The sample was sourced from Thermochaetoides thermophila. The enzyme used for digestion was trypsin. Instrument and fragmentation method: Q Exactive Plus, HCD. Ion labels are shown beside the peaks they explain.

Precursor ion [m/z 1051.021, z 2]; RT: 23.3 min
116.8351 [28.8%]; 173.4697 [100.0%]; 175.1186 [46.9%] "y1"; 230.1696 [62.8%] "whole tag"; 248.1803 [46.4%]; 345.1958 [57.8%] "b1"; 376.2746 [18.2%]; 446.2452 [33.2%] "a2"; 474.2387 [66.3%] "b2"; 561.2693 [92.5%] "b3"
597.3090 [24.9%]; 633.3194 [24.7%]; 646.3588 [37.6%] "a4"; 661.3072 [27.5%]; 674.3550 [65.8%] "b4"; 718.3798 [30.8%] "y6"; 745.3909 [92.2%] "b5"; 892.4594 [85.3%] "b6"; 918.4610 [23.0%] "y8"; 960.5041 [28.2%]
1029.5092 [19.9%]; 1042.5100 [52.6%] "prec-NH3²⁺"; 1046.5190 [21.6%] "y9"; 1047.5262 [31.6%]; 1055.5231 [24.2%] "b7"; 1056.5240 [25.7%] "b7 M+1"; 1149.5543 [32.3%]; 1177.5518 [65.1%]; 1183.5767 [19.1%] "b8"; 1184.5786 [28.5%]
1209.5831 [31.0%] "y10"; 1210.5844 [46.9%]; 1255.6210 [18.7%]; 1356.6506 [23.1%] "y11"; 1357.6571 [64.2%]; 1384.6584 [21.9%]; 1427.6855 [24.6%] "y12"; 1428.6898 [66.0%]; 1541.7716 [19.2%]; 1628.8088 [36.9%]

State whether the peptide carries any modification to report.
Yes. What should be reported: a TMT 6/10/11-plex tag on the N-terminus.

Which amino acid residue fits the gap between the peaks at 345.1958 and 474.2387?
Difference 129.0429, in line with glutamate (E) (residue mass 129.0426).

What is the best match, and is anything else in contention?
(tmt)-DESIAFYQAENQSLTR (prob. 99%)

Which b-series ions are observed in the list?
b1, b2, b3, b4, b5, b6, b7 and b8.